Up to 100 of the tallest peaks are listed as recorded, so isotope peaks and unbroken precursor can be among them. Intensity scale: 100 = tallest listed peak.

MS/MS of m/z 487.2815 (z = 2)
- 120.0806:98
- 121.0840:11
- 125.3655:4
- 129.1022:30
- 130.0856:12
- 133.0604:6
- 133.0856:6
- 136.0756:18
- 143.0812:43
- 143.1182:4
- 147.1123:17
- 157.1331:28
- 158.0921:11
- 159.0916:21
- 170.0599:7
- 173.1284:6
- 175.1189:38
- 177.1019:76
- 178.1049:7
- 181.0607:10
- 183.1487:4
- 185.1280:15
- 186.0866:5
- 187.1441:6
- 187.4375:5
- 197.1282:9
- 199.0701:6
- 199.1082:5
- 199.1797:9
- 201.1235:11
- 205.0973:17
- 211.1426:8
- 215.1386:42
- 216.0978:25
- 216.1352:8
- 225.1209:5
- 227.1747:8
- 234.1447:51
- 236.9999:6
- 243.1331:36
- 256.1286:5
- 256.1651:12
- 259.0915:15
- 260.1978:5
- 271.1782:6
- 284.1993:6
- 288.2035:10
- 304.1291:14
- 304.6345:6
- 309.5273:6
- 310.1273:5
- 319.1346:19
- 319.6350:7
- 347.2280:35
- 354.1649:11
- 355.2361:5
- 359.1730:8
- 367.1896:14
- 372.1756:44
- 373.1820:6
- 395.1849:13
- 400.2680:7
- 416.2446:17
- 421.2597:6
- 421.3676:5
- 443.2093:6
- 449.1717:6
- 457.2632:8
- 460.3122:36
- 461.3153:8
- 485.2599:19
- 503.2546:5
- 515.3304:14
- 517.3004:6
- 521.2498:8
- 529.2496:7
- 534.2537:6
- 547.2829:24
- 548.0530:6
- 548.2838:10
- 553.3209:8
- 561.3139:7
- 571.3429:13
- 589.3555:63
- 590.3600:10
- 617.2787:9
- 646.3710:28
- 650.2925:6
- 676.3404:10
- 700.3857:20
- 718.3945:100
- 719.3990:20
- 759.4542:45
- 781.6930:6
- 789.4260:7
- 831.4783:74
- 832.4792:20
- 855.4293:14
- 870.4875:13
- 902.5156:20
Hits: {"AALQ(+0.98)ELLSK": "very high, 99%"}
Modifications: deamidation on Q4
Calculated mass: 972.5492 Da
Precursor mass error: -0.7 ppm
Backbone bonds with an ion: 8 of 8
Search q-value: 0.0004
Protein: Small ribosomal subunit protein eS25 (RPS25, P62851)
Organism: Homo sapiens
Precursor neutral mass: 972.548 Da
Order taken from the database: none
Identified fragments:
- y1, 147.11
- y2, 234.14
- y3, 347.23
- y4, 460.31
- y5, 589.36
- y6, 718.39
- y7, 831.48
- y7++, 416.24
- y8, 902.52
- b2, 143.08
- b3, 256.17
- y1-H2O, 129.10
- y1-NH3, 130.09
- y2-H2O, 216.14
- y5-H2O, 571.34
- y6-H2O, 700.39
- int LQ(+0.98)E-H2O, 354.16
- int LQ(+0.98)E, 372.18
- int ALQ(+0.98)E, 443.21
- int LQ(+0.98)EL, 485.26
- int LQ(+0.98)E isotope, 373.18
- y4 isotope, 461.32
- y5 isotope, 590.36
- y6 isotope, 719.40
- y7 isotope, 832.48

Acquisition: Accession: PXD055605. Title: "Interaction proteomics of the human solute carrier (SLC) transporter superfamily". Material from Homo sapiens was analysed. Digestion of the proteins employed trypsin. Measured on Q Exactive (HCD).